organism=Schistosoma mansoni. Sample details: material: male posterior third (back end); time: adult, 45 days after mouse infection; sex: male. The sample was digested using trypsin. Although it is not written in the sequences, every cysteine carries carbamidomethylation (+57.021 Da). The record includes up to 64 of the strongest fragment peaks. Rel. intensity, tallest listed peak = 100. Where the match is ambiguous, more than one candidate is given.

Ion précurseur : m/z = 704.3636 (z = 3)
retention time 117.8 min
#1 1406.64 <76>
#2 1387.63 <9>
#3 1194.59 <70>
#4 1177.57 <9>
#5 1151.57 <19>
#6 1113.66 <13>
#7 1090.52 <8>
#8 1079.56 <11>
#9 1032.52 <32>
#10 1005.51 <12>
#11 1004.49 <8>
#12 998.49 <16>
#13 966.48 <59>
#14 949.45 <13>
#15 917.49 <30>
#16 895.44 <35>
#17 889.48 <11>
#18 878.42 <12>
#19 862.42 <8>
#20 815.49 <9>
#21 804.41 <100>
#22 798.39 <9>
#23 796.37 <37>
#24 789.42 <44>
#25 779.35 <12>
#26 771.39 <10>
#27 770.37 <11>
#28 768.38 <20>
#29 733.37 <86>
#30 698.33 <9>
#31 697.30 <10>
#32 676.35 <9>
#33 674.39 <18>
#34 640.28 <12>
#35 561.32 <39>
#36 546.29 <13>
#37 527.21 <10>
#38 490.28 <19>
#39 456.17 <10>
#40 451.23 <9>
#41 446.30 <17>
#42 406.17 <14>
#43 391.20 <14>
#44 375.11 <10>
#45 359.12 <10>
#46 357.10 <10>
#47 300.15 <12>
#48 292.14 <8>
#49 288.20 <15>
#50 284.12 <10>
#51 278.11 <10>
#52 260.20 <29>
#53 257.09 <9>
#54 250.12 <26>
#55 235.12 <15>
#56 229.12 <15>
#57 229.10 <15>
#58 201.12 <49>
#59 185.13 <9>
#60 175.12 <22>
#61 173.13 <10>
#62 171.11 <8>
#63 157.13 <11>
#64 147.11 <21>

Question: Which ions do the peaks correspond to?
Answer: y1 +K (147.11) | y2 +L (260.20) | y4 +SV (446.30) | y5 +D (561.32) | y6 +D (676.35) | y7 +G (733.37) | y8 +A (804.41) | y9 +I (917.49) | y10 +D (1032.52) | b2 +NY (278.11) | b3 +Q (406.17) | b5 +PH (640.28) | b6 +G (697.30) | b7 +V (796.37) | b8 +V (895.44) | b9 +A (966.48) | b10 +I (1079.56) | b11 +D (1194.59) | b7-NH3 (779.35) | b8-NH3 (878.42) | b9-NH3 (949.45) | b11-NH3 (1177.57) | a2 (250.12) | a7 (768.38) | int AI-CO (157.13) | int VA (171.11) | int AI (185.13) | int ID-CO (201.12) | int ID (229.12) | int PH (235.12) | int PHG (292.14) | int AID (300.15) | int AGDD (359.12) | int GDDS (375.11) | int PHGVV (490.28)

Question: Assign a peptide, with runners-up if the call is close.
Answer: NYQPHGVVAIDIAGDDSVLK
Match probability: 99%
Other possibilities: none

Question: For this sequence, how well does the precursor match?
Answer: The mass error is -0.2 ppm, as the calculated m/z is 704.3638.

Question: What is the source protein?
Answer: Adenosine deaminase (A0A3Q0KEH2), residues 158 to 177.

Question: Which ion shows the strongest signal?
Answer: That peak, m/z 804.41, is y8: the last 8 residues (AGDDSVLK), charge 1+.